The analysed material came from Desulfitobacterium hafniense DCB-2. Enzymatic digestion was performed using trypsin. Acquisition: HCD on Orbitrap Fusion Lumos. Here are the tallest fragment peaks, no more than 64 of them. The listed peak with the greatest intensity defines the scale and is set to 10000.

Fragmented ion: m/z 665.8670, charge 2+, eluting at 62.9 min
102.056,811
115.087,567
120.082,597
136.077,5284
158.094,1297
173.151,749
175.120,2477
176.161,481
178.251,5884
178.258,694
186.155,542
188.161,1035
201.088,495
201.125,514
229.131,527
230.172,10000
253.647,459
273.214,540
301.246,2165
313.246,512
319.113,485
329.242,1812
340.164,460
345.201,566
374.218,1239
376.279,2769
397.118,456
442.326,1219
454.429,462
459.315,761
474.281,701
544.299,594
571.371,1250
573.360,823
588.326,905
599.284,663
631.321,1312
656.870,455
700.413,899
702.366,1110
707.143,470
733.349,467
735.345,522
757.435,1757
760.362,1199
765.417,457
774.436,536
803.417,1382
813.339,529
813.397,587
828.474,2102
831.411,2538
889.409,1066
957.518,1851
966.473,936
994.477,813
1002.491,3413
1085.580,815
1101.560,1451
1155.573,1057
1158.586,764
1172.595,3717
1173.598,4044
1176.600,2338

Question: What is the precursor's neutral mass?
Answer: Subtract 1.00728 from the m/z and multiply the result by 2: 1329.719 Da.

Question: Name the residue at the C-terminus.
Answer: It is arginine (R).

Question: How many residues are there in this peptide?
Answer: 10 residues long.

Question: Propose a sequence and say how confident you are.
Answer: {"[TMT6plex]-VLEQ[Deamidated]GAEQAR": "99%"}

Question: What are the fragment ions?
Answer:
175.120	y1
374.218	y3
631.321	y6
760.362	y7
889.409	y8
1002.491	y9
329.242	b1
442.326	b2
571.371	b3
700.413	b4
757.435	b5
828.474	b6
957.518	b7
1085.580	b8
158.094	y1-17
229.131	y2-17
301.246	a1
102.056	immonium E
230.172	intact tag